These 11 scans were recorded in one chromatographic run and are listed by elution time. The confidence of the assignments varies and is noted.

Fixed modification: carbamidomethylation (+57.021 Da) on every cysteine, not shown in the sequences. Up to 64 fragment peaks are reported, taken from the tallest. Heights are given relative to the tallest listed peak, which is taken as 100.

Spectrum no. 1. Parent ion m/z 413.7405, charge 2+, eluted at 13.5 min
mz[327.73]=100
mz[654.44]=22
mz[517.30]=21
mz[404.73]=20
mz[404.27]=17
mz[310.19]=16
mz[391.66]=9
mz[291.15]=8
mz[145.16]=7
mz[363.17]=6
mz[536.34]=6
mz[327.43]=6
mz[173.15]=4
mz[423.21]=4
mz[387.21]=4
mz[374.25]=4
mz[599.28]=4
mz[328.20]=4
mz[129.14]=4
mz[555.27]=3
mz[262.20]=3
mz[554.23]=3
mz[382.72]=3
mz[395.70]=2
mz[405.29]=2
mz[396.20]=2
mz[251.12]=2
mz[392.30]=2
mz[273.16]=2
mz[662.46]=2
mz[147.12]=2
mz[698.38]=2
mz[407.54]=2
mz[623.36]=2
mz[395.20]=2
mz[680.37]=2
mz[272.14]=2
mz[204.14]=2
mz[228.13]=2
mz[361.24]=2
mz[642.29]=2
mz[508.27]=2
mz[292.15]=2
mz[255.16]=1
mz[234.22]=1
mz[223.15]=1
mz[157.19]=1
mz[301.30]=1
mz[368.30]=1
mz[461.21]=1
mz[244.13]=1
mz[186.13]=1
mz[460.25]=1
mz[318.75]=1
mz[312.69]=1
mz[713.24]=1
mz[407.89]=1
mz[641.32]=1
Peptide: TAHILSGK, almost certain
Monoisotopic mass: 825.4709 Da
Precursor error: -5.3 ppm
Protein: Gfo/Idh/MocA-like oxidoreductase N-terminal domain-containing protein (AB1Y20_012097, A0AB34IR29)
Ions assigned: 291.15 is y3, 404.27 is y4, 517.30 is y5, 654.44 is y6, 327.73 is y6²⁺, 173.15 is b2, 310.19 is b3, 423.21 is b4, 536.34 is b5, 129.14 is y1-H2O, 273.16 is y3-H2O, 387.21 is y4-NH3, 145.16 is a2, 404.73 is p-H2O²⁺

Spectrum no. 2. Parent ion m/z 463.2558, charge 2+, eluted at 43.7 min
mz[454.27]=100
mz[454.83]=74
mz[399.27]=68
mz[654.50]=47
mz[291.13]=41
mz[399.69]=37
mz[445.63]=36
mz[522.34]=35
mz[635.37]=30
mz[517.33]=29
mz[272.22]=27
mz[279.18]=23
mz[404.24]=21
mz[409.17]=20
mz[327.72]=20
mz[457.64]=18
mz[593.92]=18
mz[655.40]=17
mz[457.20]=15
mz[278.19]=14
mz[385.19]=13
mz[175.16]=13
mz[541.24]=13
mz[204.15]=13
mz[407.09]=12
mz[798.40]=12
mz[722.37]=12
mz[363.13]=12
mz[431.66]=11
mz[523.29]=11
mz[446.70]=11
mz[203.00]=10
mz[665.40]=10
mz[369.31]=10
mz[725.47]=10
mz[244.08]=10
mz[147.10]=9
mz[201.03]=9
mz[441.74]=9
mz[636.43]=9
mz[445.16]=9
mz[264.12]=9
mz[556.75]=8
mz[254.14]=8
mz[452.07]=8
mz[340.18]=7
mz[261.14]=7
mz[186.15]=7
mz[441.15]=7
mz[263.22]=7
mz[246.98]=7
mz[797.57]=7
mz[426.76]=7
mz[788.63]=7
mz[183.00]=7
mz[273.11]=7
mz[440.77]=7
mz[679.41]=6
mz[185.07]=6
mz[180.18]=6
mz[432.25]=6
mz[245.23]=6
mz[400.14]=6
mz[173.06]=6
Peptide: [Formyl]-ATAHILSGK, highly likely
Monoisotopic mass: 924.5029 Da
Precursor error: -6.3 ppm
Protein: Gfo/Idh/MocA-like oxidoreductase N-terminal domain-containing protein (AB1Y20_012097, A0AB34IR29)
Ions assigned: 147.10 is y1, 204.15 is y2, 291.13 is y3, 404.24 is y4, 517.33 is y5, 654.50 is y6, 327.72 is y6²⁺, 725.47 is y7, 201.03 is b2, 272.22 is b3, 409.17 is b4, 522.34 is b5, 635.37 is b6, 722.37 is b7, 186.15 is y2-H2O, 183.00 is b2-H2O, 254.14 is b3-H2O, 173.06 is a2, 244.08 is a3, 454.27 is p-H2O²⁺, 523.29 is b5 isotope, 655.40 is y6 isotope

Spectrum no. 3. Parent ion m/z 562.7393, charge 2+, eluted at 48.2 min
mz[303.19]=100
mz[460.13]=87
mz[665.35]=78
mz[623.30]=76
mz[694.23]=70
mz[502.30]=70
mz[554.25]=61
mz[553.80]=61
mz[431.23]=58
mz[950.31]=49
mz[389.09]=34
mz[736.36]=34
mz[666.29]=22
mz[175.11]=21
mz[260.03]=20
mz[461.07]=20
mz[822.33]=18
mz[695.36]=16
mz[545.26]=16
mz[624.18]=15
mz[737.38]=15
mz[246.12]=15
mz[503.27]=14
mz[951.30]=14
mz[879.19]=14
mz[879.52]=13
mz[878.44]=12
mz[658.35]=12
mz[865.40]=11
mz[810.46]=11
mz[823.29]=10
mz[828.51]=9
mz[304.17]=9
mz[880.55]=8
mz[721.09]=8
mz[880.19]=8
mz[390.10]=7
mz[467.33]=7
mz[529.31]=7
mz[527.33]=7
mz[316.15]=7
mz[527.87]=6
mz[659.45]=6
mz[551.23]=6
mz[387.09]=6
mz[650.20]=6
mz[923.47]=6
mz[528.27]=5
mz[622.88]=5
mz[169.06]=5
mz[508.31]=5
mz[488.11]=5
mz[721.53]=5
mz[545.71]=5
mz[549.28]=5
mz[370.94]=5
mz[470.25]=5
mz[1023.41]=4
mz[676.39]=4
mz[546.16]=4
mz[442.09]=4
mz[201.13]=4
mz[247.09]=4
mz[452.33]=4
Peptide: [Formyl]-CAEAYAQGAR, highly likely
Monoisotopic mass: 1123.4717 Da
Precursor error: -6.8 ppm
Protein: fructose-bisphosphate aldolase (AB1Y20_017193, A0AB34IAX9)
Ions assigned: 175.11 is y1, 246.12 is y2, 303.19 is y3, 431.23 is y4, 502.30 is y5, 665.35 is y6, 736.36 is y7, 865.40 is y8, 260.03 is b2, 389.09 is b3, 460.13 is b4, 623.30 is b5, 694.23 is b6, 822.33 is b7, 879.19 is b8, 950.31 is b9, 442.09 is b4-H2O, 553.80 is p-H2O²⁺, 390.10 is b3 isotope, 461.07 is b4 isotope, 503.27 is y5 isotope, 624.18 is b5 isotope, 666.29 is y6 isotope, 695.36 is b6 isotope, 737.38 is y7 isotope, 823.29 is b7 isotope, 951.30 is b9 isotope

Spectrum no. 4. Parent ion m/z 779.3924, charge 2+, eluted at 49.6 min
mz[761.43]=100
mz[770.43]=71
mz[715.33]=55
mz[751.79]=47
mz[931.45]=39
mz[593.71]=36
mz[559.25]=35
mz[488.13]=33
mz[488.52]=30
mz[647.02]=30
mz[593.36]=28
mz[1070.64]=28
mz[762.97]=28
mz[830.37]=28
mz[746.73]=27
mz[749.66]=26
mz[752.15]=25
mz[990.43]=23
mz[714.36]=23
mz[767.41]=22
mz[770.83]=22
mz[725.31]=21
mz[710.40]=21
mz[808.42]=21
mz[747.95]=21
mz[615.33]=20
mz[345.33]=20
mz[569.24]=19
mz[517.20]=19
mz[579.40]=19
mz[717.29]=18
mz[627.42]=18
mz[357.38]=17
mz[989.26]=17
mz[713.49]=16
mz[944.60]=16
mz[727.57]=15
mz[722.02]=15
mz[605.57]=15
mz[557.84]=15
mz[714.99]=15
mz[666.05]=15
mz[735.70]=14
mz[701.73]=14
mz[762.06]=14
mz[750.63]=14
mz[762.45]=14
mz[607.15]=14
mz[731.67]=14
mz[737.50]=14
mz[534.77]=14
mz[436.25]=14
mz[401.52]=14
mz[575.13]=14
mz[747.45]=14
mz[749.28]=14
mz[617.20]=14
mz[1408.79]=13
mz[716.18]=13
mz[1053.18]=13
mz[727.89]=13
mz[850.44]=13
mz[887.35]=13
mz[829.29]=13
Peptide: VVSGNGLTN[Deamidated]GVASPER, more likely than not
Ions assigned: 488.13 is y4, 559.25 is y5, 715.33 is y7, 830.37 is y8, 931.45 is y9, 627.42 is b7, 1070.64 is b12, 710.40 is b8-H2O, 770.43 is p-H2O²⁺, 716.18 is y7 isotope

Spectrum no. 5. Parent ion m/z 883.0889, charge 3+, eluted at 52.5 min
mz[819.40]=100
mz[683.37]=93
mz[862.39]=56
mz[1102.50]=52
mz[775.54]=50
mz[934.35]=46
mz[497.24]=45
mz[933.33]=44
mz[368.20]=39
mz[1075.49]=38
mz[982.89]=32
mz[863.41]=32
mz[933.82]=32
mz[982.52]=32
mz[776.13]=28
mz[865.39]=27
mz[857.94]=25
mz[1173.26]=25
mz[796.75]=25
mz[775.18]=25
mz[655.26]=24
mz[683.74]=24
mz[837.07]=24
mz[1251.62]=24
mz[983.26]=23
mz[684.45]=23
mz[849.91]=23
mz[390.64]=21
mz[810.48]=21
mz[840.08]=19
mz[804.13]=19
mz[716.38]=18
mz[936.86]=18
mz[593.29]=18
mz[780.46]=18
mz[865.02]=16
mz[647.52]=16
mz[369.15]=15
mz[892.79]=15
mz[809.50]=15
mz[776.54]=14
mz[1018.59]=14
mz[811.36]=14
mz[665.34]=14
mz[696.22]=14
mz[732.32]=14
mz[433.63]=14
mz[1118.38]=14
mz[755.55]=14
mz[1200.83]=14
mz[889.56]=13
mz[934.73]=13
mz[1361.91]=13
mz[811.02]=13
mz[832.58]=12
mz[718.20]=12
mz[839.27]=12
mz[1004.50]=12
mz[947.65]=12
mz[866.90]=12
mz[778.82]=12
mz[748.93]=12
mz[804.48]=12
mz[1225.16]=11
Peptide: SVEKPAAPPPPQEGGEAAASGGDLEER at M+1, highly likely; else SVEKPAAPPPPQ[Deamidated]EGGEAAASGGDLEER, less likely
Monoisotopic mass: 2645.2569 Da
Protein: RNA helicase (AB1Y20_012862, A0AB34IJT3)
Ions assigned, assuming the first: 718.20 is y6, 775.54 is y7, 862.39 is y8, 933.33 is y9, 1004.50 is y10, 1075.49 is y11, 837.07 is y17²⁺, 934.35 is y19²⁺, 982.89 is y20²⁺, 1102.50 is y23²⁺, 683.37 is b7, 780.46 is b8, 390.64 is b8²⁺, 892.79 is b19²⁺, 936.86 is b20²⁺, 665.34 is b7-H2O or b13²⁺, 863.41 is y8 isotope

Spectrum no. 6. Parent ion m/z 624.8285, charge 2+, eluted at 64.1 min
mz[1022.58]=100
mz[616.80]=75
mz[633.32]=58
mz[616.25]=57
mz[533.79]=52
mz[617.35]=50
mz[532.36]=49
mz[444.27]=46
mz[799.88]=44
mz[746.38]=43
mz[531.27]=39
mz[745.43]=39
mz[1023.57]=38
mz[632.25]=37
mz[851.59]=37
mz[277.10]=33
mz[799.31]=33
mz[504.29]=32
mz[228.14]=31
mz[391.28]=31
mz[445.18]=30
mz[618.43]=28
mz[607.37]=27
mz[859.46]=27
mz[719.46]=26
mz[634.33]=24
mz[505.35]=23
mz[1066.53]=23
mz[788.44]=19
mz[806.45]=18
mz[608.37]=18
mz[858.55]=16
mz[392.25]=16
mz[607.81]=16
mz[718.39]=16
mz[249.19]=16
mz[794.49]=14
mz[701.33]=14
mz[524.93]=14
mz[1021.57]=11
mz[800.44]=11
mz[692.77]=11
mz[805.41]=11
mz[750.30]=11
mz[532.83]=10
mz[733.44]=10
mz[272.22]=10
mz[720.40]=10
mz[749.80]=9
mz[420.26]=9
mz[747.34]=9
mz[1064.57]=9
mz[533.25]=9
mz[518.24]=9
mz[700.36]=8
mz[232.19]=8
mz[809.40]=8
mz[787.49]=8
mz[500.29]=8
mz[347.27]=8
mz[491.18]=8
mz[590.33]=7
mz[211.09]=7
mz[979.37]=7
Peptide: VQYILTSPDGR, almost certain
Monoisotopic mass: 1247.6510 Da
Precursor error: -6.8 ppm
Protein: Uncharacterized protein (AB1Y20_020492, A0AB34JZH5)
Ions assigned: 232.19 is y2, 347.27 is y3, 444.27 is y4, 531.27 is y5, 632.25 is y6, 745.43 is y7, 858.55 is y8, 1021.57 is y9, 228.14 is b2, 391.28 is b3, 504.29 is b4, 718.39 is b6, 805.41 is b7, 211.09 is b2-NH3, 700.36 is b6-H2O, 701.33 is b6-NH3, 787.49 is b7-H2O, 788.44 is b7-NH3, 616.80 is p-NH3²⁺

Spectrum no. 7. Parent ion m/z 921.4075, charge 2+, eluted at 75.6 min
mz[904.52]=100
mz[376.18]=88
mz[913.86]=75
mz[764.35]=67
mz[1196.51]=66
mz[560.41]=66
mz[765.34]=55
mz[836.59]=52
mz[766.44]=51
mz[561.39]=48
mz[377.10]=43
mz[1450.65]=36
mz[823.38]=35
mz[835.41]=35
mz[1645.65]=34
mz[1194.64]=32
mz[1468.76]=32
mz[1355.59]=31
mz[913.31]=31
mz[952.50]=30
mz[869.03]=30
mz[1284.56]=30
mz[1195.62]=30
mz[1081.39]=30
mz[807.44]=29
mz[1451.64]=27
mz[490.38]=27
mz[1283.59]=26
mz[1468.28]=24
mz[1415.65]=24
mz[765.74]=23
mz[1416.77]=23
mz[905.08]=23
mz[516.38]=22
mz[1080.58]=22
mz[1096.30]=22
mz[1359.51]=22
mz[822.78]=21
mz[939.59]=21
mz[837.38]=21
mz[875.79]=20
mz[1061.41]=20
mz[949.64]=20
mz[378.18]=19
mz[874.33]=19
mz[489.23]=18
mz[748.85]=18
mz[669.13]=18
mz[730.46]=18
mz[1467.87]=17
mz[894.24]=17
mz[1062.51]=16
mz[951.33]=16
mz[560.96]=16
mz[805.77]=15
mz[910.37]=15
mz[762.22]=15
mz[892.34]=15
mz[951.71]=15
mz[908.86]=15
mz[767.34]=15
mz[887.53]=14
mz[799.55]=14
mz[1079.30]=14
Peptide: VVDNGYDEDAGFAIN[Deamidated]GGK, about even
Ions assigned: 376.18 is y4, 489.23 is y5, 560.41 is y6, 764.35 is y8, 835.41 is y9, 1194.64 is y12, 892.34 is b8, 874.33 is b8-H2O, 1061.41 is b10-NH3, 1195.62 is y12 isotope

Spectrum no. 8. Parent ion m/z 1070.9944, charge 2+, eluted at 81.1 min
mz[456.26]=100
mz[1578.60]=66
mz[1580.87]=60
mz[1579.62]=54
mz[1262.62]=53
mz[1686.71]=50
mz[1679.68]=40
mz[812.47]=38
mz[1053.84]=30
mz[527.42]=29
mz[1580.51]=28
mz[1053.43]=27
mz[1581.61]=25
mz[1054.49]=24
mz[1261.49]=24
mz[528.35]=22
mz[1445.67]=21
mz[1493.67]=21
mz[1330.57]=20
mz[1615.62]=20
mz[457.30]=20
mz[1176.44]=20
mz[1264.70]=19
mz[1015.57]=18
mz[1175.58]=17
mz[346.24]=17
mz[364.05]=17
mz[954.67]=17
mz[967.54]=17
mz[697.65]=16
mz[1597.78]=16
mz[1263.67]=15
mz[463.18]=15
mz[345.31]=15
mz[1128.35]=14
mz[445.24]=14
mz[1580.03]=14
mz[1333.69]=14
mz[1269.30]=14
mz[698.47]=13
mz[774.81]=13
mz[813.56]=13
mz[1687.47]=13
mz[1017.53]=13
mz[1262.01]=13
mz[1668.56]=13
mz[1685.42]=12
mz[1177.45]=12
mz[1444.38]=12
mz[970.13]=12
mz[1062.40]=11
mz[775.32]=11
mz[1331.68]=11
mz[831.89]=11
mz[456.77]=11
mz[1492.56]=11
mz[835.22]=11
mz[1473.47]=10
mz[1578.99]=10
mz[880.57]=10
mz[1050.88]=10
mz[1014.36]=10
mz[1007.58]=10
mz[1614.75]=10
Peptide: TM[Oxidation]DVVSCASCTTN[Deamidated]GLAPLVK, almost certain
Monoisotopic mass: 2139.9850 Da
Precursor error: -5.0 ppm
Ions assigned: 456.26 is y4, 527.42 is y5, 697.65 is y7, 812.47 is y8, 1014.36 is y10, 1261.49 is y12, 1492.56 is y14, 364.05 is b3, 463.18 is b4, 967.54 is b9, 1444.38 is b13, 1614.75 is b15, 346.24 is b3-H2O, 445.24 is b4-H2O, 1668.56 is b16-NH3, 813.56 is y8 isotope

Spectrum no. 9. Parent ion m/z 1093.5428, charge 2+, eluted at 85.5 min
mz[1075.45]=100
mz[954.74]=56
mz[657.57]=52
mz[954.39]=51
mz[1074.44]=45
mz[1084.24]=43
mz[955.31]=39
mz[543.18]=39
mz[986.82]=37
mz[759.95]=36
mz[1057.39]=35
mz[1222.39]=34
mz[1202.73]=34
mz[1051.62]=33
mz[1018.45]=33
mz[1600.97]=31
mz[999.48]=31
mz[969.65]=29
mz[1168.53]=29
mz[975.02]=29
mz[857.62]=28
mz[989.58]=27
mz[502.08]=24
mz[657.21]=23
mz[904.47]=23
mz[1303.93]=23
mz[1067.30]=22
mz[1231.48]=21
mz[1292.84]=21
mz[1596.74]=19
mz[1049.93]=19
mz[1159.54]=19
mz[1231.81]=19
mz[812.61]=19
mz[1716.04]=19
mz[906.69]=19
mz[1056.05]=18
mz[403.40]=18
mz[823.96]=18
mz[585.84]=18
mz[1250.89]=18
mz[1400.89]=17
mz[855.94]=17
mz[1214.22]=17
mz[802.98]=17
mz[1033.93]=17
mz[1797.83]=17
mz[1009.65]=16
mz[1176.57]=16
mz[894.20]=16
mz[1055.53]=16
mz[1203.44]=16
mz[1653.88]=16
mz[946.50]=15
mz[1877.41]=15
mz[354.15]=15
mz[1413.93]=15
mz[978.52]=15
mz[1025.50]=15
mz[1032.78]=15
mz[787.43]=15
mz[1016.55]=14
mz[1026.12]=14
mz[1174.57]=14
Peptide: AAAQQDPEATFTPTVNPLSAR at M+1, almost certain
Monoisotopic mass: 2184.0811 Da
Protein: EF-hand domain-containing protein (AB1Y20_016658, A0AB34IC03)
Ions assigned: 543.18 is y5, 657.57 is y6, 857.62 is y8, 954.74 is y9, 1055.53 is y10, 1202.73 is y11, 1303.93 is y12, 1600.97 is y15, 1716.04 is y16, 986.82 is y18²⁺, 1057.39 is y20²⁺, 1231.48 is b12, 1084.24 is p-H2O²⁺

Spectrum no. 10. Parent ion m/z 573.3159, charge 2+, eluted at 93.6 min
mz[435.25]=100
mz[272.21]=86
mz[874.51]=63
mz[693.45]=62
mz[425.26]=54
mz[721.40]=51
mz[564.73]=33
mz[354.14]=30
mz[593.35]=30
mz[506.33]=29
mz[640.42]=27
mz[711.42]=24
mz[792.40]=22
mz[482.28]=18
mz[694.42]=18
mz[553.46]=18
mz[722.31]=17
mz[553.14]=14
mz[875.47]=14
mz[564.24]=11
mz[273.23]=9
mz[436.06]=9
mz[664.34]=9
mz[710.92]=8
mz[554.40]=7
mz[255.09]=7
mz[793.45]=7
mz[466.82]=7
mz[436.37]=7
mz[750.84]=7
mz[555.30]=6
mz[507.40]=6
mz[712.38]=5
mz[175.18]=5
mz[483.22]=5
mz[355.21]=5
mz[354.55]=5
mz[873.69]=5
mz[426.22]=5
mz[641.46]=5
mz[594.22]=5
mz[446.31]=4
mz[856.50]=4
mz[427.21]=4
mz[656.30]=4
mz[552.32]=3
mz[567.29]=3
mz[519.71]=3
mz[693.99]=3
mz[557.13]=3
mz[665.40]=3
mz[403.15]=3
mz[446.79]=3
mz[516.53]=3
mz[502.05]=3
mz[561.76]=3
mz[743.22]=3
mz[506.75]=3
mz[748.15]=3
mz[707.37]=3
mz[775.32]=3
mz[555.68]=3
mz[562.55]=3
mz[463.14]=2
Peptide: [Formyl]-LIVAGASAYPR, highly likely
Monoisotopic mass: 1144.6241 Da
Precursor error: -5.9 ppm
Protein: Serine hydroxymethyltransferase (AB1Y20_004229, A0AB34J648)
Ions assigned: 175.18 is y1, 272.21 is y2, 435.25 is y3, 506.33 is y4, 593.35 is y5, 664.34 is y6, 721.40 is y7, 792.40 is y8, 354.14 is b3, 425.26 is b4, 482.28 is b5, 553.46 is b6, 640.42 is b7, 711.42 is b8, 874.51 is b9, 693.45 is b8-H2O, 856.50 is b9-H2O, 564.73 is p-H2O²⁺, 426.22 is b4 isotope, 436.06 is y3 isotope, 483.22 is b5 isotope, 554.40 is b6 isotope, 594.22 is y5 isotope, 641.46 is b7 isotope, 665.40 is y6 isotope, 712.38 is b8 isotope, 722.31 is y7 isotope, 793.45 is y8 isotope, 875.47 is b9 isotope

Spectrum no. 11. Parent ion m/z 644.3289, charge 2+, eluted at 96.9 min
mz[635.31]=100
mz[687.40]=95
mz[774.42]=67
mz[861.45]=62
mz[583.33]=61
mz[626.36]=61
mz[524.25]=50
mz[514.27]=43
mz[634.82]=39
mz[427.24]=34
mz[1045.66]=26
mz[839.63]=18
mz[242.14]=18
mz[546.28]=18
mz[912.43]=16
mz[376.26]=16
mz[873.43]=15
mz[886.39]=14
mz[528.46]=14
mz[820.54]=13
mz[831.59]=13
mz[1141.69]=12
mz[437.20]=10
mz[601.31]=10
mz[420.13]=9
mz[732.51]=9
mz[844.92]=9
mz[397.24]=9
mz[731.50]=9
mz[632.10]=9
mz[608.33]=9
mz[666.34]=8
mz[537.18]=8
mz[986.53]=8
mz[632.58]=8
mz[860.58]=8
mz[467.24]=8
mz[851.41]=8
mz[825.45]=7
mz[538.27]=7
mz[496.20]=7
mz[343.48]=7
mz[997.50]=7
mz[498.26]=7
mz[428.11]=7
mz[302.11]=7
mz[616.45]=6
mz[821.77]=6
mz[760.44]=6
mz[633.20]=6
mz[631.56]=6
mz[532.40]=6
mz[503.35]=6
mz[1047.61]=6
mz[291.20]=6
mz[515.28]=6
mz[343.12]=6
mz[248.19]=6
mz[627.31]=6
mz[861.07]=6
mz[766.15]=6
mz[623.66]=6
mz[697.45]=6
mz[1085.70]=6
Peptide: [Formyl]-LVWSSPDVQTK, highly likely
Monoisotopic mass: 1286.6507 Da
Precursor error: -5.8 ppm
Protein: DUF6815 domain-containing protein (AB1Y20_002247, A0AB34J8L2)
Ions assigned: 248.19 is y2, 376.26 is y3, 687.40 is y6, 774.42 is y7, 861.45 is y8, 1047.61 is y9, 524.25 is y9²⁺, 427.24 is b3, 514.27 is b4, 601.31 is b5, 912.43 is b8, 1141.69 is b10, 496.20 is b4-H2O, 583.33 is b5-H2O, 635.31 is p-H2O²⁺, 428.11 is b3 isotope, 515.28 is b4 isotope

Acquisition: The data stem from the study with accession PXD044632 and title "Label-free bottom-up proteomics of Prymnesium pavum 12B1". Sample origin: Prymnesium parvum. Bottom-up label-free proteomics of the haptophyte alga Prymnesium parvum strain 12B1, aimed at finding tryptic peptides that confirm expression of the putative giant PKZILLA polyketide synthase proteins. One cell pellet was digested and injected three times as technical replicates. Sample details: strain: 12B1; material: lyophilized cell pellet; extract: tryptic peptides (urea/SDS lysate). Proteolysis: trypsin. The measurements used Orbitrap Fusion as the mass spectrometer and CID for fragmentation. Fragment m/z values are accurate only to about 0.5.